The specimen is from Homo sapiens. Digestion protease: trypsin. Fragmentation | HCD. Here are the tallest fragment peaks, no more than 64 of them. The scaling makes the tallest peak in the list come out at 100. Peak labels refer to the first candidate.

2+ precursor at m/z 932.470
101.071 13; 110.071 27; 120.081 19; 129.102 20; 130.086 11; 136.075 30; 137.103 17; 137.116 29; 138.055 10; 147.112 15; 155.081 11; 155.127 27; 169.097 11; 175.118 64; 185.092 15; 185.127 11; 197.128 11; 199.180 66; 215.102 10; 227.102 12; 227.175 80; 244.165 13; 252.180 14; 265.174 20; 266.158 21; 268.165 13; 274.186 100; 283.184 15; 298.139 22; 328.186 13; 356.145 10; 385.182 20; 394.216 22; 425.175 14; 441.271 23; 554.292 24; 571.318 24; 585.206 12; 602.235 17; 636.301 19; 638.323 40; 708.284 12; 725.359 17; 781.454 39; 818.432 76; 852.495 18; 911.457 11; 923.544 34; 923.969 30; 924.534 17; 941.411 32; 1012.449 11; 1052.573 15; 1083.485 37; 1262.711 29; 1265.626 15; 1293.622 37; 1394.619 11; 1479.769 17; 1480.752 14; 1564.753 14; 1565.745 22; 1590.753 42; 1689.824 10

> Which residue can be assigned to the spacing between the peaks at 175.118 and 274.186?
Between the peaks lies a gap of 99.068, matching valine (V), for which the residue mass is 99.068.

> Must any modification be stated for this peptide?
Yes, report acetylation on the N-terminus and carbamidomethylation on C5.

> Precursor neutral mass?
In daltons, 1862.925, from (m/z − 1.00728) × 2.

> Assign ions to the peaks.
169.097 = internal AP, 175.118 = y1, 274.186 = y2, 298.139 = internal PAE, 385.182 = b3, 425.175 = b4-NH3, 554.292 = y5-NH3, 571.318 = y5, 585.206 = b5-NH3, 602.235 = b5, 781.454 = y7, 818.432 = y15++, 852.495 = y8, 941.411 = b8, 1012.449 = b9, 1052.573 = y10, 1083.485 = b10, 1262.711 = y12, 1265.626 = a12, 1293.622 = b12, 1479.769 = y14, 1590.753 = b15, 1689.824 = b16

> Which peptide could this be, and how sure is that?
[+42.0106]-ADRGC[+57.0215]PLEAAPLPAEVR
Estimated confidence: very high

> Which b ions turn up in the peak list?
b3, b5, b8, b9, b10, b12, b15 and b16.

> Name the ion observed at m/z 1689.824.
The peak at m/z 1689.824 is assigned to b16, which represents the first 16 residues (ADRGCPLEAAPLPAEV), charge 1+.

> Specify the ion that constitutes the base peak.
The signal at m/z 274.186 corresponds to y2, namely the last 2 residues (VR), charge 1+.

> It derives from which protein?
Disco-interacting protein 2 homolog A (DIP2A, Q14689), residues 2 to 18.